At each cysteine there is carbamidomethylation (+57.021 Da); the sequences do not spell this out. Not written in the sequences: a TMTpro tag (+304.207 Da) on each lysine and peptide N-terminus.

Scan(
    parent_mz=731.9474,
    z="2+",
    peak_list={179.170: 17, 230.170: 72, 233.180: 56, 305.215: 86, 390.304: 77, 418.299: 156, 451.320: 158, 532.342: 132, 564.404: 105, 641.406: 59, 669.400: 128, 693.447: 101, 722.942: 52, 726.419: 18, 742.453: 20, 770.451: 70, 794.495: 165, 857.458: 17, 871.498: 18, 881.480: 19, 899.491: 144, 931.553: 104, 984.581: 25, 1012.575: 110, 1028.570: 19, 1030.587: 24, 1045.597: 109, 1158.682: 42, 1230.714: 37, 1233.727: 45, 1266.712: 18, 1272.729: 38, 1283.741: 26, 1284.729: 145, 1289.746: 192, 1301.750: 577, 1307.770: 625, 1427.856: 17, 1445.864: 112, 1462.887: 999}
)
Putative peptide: LNHTELK [confident, 99%]
Mods: only the fixed ones
Elemental formula: C53[13C]14H113N13[15N]4O18
Mass error: +0.1 ppm
Bond coverage: 6 of 6
Protein's organism: Python bivittatus
Order not fixed by the main ion series: none
Interpreted peaks:
451.320 → y1+
564.404 → y2+
693.447 → y3+
794.495 → y4+
931.553 → y5+
1045.597 → y6+
418.299 → b1+
532.342 → b2+
669.400 → b3+
770.451 → b4+
899.491 → b5+
1012.575 → b6+
1028.570 → y6-NH3+
881.480 → b5-H2O+
390.304 → a1+
641.406 → a3+
742.453 → a4+
871.498 → a5+
984.581 → a6+
722.942 → prec-H2O++
1462.887 → prec+
305.215 → cleaved tag

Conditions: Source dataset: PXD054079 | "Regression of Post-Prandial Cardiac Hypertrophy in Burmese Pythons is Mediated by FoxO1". The biological material was derived from Python bivittatus. Conditions of this sample: material: heart ventricle tissue; mixed: pooled feeding timepoints (TMT multiplex). Proteins were proteolysed with trypsin. The instrument used was Q Exactive HF-X. These are deconvoluted peaks, so an ion of higher charge, the precursor included, can appear at its 1+ m/z.